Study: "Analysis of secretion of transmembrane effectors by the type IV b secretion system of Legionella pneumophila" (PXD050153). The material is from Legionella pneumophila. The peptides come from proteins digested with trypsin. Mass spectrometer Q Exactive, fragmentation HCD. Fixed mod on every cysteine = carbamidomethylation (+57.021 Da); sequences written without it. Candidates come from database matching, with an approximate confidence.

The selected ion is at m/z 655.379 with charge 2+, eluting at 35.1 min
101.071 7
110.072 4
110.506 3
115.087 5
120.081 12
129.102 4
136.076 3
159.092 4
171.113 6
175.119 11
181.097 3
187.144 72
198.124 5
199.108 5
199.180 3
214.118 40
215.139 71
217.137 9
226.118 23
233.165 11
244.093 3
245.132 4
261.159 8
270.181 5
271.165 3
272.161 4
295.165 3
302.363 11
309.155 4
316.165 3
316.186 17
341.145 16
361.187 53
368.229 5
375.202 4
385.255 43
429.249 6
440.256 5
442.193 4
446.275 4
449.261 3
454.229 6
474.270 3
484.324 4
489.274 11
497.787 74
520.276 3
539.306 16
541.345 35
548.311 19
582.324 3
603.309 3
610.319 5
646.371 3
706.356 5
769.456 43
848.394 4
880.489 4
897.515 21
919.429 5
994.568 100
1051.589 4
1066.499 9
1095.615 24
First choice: TLTPQDLGVPLR
Estimated confidence: high, 99%
Alternatives: none found
Mods: none
Theoretical neutral mass: 1308.7402 Da
Matched intensity: 74%
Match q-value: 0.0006
From protein: DUF853 family protein (JBJ86_06620, A0AAN5PG68)
Protein's organism: Legionella pneumophila
Measured neutral mass: 1308.743 Da
Fragment assignments:
| m/z | ion |
|---|---|
| 175.119 | y1 |
| 385.255 | y3 |
| 484.324 | y4 |
| 541.345 | y5 |
| 769.456 | y7 |
| 897.515 | y8 |
| 449.261 | y8^2+ |
| 994.568 | y9 |
| 497.787 | y9^2+ |
| 1095.615 | y10 |
| 548.311 | y10^2+ |
| 215.139 | b2 |
| 316.186 | b3 |
| 368.229 | y3-NH3 |
| 880.489 | y8-NH3 |
| 440.256 | y8-H2O^2+ |
| 489.274 | y9-NH3^2+ |
| 539.306 | y10-H2O^2+ |
| 187.144 | a2 |
| 646.371 | precursor-H2O^2+ |
| 171.113 | int LG |
| 181.097 | int TP-H2O |
| 198.124 | int PQ-CO |
| 199.108 | int TP |
| 226.118 | int PQ |
| 244.093 | int QD |
| 270.181 | int LGV |
| 341.145 | int PQD |
| 442.193 | int TPQD |
| 454.229 | int PQDL |
| 610.319 | int PQDLGV |
| 101.071 | imm. Q |